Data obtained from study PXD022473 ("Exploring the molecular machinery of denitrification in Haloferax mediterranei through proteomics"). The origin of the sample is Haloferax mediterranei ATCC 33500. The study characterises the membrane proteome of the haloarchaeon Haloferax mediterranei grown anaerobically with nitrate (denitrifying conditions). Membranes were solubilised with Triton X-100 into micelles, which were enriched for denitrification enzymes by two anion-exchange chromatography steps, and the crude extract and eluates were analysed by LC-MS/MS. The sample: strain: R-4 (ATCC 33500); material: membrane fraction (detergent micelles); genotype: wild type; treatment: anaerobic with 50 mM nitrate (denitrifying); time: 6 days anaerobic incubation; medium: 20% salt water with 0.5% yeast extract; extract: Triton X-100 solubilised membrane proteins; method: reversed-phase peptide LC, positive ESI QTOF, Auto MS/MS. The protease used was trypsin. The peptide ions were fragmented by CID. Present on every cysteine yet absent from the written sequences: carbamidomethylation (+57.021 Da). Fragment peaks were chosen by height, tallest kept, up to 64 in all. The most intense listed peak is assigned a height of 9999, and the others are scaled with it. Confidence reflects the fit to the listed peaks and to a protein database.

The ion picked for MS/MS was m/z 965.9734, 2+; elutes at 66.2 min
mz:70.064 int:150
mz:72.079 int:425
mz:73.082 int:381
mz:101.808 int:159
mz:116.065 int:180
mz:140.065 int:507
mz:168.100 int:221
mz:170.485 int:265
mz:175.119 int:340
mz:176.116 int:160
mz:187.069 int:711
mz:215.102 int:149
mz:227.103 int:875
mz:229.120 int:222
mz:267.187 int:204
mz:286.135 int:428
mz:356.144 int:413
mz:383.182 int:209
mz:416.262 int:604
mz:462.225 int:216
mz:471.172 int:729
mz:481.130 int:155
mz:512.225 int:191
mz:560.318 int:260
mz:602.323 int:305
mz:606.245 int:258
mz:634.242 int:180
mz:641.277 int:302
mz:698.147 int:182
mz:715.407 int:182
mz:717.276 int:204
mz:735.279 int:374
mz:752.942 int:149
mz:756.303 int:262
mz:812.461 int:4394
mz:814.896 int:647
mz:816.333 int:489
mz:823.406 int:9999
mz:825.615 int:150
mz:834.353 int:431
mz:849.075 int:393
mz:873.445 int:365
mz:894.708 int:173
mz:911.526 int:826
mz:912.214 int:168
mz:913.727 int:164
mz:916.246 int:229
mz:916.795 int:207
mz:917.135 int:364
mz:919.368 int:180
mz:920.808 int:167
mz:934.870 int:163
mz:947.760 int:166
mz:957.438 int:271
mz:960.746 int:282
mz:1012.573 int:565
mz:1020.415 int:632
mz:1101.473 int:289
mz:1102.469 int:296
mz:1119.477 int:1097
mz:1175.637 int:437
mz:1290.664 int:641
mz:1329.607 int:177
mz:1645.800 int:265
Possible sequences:
1. GEVPEEDYTVPIGEAAVR: 0.99
Calculated monoisotopic mass: 1929.9320 Da
Precursor mass error: +0.1 ppm
Cleavages seen: 11 of 17
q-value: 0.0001
Protein: 2-oxoisovalerate dehydrogenase (pdhB1, I3R8Q7)
Organism: Haloferax mediterranei
Neutral mass: 1929.932 Da
Residues the ladder does not order: G1-E2, P4-E6, G13-E14, A15-V17
Marked peaks:
ion	m/z
immonium P	70.064
immonium V	72.079
y1	175.119
b2	187.069
internal PE	227.103
b3	286.135
internal PEE	356.144
y4	416.262
internal PEED	471.172
y6	602.323
b6	641.277
y7	715.407
internal PEEDYT	735.279
b7	756.303
y8	812.461
y15-NH3++	814.896
y15++	823.406
y9	911.526
b8	919.368
y10	1012.573
b9	1020.415
b10-H2O	1101.473
b10-H2O M+1	1102.469
b10	1119.477
y11	1175.637
y12	1290.664
b12	1329.607
y15	1645.800